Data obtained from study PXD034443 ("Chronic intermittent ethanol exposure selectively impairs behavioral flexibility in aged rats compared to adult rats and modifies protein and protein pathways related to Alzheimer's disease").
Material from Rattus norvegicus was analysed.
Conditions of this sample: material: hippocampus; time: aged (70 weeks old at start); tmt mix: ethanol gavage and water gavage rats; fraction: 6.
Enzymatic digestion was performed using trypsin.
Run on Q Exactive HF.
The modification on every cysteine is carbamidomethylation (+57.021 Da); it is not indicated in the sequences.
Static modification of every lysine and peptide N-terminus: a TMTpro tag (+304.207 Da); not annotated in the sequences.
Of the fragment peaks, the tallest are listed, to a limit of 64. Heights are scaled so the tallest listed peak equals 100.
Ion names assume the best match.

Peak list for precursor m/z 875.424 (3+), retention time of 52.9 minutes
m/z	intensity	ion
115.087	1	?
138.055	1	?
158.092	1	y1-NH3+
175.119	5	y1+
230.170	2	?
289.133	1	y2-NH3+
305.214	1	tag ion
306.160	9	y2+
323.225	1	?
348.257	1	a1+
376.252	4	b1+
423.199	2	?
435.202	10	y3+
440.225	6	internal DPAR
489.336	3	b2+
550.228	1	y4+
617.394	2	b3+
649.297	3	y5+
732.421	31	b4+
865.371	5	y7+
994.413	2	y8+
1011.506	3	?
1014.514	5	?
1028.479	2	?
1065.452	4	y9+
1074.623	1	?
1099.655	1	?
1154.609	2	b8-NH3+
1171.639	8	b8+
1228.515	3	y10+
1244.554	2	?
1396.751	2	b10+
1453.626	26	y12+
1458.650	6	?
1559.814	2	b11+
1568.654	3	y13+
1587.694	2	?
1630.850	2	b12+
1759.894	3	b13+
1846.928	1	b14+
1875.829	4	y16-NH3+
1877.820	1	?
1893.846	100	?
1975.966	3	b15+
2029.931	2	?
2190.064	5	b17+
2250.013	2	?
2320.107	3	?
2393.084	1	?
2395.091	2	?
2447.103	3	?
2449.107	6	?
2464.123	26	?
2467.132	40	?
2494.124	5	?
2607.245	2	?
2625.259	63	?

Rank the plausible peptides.
AIQDPARDPQYAESEVDEMR (0.99)

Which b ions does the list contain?
b1, b2, b3, b4, b8, b10, b11, b12, b13, b14, b15 and b17.

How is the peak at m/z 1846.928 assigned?
m/z 1846.928 is b14+: the first 14 residues (AIQDPARDPQYAES), charge 1+.